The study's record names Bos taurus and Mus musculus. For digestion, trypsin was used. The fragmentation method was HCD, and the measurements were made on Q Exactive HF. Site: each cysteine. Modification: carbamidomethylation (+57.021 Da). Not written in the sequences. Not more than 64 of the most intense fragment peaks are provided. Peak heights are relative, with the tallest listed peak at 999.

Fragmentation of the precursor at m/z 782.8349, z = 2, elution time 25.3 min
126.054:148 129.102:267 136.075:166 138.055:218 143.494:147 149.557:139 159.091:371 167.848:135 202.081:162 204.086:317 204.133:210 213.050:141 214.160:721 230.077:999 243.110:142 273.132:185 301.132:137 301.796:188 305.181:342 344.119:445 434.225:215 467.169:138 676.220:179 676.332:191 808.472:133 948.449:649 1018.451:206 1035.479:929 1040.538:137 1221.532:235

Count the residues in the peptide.
14 residues in total.

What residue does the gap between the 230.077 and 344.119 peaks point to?
With a residue mass of 114.043, asparagine (N) matches the gap of 114.042.

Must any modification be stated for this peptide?
Nope.

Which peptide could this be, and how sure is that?
NDNWSGNTNQETGK, secure, 99%

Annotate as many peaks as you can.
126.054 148 unknown
129.102 267 y1-H2O
136.075 166 unknown
138.055 218 unknown
143.494 147 unknown
149.557 139 unknown
159.091 371 Imm-W
167.848 135 unknown
202.081 162 a2
204.086 317 unknown
204.133 210 y2
213.050 141 b2-NH3
214.160 721 unknown
230.077 999 b2
243.110 142 internal-NQ
273.132 185 internal-NW-CO
301.132 137 internal-NW
301.796 188 unknown
305.181 342 y3
344.119 445 b3
434.225 215 y4
467.169 138 unknown
676.220 179 unknown
676.332 191 y6
808.472 133 unknown
948.449 649 y9
1018.451 206 y10-NH3
1035.479 929 y10
1040.538 137 unknown
1221.532 235 y11

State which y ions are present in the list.
y2, y3, y4, y6, y9, y10 and y11.

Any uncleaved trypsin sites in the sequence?
Count: 0.